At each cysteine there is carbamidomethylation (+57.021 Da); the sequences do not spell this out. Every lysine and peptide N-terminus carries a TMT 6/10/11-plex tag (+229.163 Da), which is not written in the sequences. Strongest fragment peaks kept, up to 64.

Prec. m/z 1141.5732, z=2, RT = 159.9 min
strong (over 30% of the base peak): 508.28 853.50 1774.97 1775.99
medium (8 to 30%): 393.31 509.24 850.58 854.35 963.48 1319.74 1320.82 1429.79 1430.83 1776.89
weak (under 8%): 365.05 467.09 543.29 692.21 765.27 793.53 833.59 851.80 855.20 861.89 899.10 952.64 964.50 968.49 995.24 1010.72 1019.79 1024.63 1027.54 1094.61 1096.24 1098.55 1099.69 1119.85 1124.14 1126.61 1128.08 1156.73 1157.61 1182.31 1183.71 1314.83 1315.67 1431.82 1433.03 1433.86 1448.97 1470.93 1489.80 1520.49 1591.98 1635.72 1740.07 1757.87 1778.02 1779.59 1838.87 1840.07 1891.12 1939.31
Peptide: YDPSTGIYGMDFYVVLGR
ID confidence: secure, 99%
Not ruled out: none
Modifications: only the fixed ones
Theoretical neutral mass: 2281.1292 Da
Intensity explained: 54%
Bond coverage: 11 of 17
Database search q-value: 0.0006
Source protein: 60S ribosomal protein L11 (PAPYR_9402, A0ABQ8UFL0)
Protein's organism: Paratrimastix pyriformis
Measured neutral mass: 2281.132 Da
Order taken from the database: P3-T5, F12-Y13, V15-R18
Peak identities:
393.31 → b1
508.28 → b2
509.24 → b2+i
543.29 → y5
793.53 → b5
850.58 → b6
853.50 → y7
854.35 → y7+i
963.48 → b7
968.49 → y8
1098.55 → a8
1099.69 → y9
1126.61 → b8
1156.73 → y10
1157.61 → y10+i
1183.71 → b9
1314.83 → b10
1315.67 → b10+i
1319.74 → y11
1320.82 → y11+i
1429.79 → b11
1489.80 → y13
1757.87 → y16-NH3
1774.97 → y16
1838.87 → b14
1840.07 → b14+i

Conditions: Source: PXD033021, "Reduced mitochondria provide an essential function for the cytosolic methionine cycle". The sample originates from Paratrimastix pyriformis. Sample conditions: material: cells; tmt channels: differential centrifugation subcellular fractions (LOPIT). The enzyme used for digestion was trypsin. For these measurements the instrument was Orbitrap Fusion and fragmentation was done by CID. Expect fragment mass errors of up to 0.5 m/z.